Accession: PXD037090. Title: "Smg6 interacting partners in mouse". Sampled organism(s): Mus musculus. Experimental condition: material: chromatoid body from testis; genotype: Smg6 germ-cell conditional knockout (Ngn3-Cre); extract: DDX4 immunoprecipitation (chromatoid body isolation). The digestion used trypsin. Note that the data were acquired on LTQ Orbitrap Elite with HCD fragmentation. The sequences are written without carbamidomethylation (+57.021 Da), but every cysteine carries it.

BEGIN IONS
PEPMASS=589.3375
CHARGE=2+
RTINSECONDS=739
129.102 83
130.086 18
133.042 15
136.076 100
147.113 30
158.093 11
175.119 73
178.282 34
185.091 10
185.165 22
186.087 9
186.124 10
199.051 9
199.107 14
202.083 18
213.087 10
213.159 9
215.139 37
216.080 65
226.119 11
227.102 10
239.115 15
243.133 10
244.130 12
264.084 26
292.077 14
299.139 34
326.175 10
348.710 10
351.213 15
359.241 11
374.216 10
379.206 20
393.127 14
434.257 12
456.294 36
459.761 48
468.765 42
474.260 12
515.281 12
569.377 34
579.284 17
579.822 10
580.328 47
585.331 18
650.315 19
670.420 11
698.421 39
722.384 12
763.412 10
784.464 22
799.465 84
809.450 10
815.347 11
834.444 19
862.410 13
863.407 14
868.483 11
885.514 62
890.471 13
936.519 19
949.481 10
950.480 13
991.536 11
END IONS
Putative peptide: AGIHTIEPIAR [confident]
PTMs: none
Molecular formula: C52H88N16O15
Calculated monoisotopic mass: 1176.6615 Da
Bond coverage: 7 of 10
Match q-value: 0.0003
From protein: Cation channel sperm-associated protein subunit epsilon-like protein (Catspere2, A0A0A6YXX9)
Order not fixed by the main ion series: A1-I3, I9-A10
Peak labels: [(158.093, "y1-NH3"), (175.119, "y1"), (351.213, "a4"), (359.241, "y3"), (379.206, "b4"), (456.294, "y4"), (459.761, "y8-H2O²⁺"), (468.765, "y8²⁺"), (580.328, "parent-H2O²⁺"), (585.331, "y5"), (698.421, "y6"), (722.384, "b7"), (799.465, "y7"), (936.519, "y8")]